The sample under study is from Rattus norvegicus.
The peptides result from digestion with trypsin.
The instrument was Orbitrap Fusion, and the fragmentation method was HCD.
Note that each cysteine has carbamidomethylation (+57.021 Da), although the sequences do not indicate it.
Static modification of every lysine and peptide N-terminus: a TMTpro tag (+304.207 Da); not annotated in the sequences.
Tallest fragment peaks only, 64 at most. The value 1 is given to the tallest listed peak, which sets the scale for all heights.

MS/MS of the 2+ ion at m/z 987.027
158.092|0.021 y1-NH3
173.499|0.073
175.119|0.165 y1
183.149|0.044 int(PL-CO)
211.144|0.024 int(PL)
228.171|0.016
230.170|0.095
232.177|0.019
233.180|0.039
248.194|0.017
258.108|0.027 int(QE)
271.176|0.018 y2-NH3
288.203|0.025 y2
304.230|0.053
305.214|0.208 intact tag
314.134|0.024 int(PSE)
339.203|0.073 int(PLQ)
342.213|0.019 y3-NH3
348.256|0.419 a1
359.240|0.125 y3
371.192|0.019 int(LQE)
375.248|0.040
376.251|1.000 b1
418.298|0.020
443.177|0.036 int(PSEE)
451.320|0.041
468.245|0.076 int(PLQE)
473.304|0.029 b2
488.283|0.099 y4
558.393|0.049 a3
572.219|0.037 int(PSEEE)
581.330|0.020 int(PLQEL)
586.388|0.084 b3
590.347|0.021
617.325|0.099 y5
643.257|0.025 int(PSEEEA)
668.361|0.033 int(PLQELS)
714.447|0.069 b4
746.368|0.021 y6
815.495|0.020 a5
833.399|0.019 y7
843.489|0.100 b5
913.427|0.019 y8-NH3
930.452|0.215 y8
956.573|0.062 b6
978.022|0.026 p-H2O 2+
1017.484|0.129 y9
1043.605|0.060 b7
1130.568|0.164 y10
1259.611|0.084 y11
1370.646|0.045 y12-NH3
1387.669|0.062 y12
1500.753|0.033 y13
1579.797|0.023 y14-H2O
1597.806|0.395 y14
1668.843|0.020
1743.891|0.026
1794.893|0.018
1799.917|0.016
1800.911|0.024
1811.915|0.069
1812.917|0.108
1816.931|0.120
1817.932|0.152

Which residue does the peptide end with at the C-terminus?
Arginine, written R.

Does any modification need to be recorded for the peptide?
No.

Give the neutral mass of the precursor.
The calculation (m/z − 1.00728) × 2 returns 1972.039 Da.

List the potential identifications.
APLQELSPSEEEALR, secure

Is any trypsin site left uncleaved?
No.

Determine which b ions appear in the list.
b1, b2, b3, b4, b5, b6 and b7.

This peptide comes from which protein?
4-hydroxy-2-oxoglutarate aldolase, mitochondrial (Hoga1, A6JHA2), residues 298 to 312.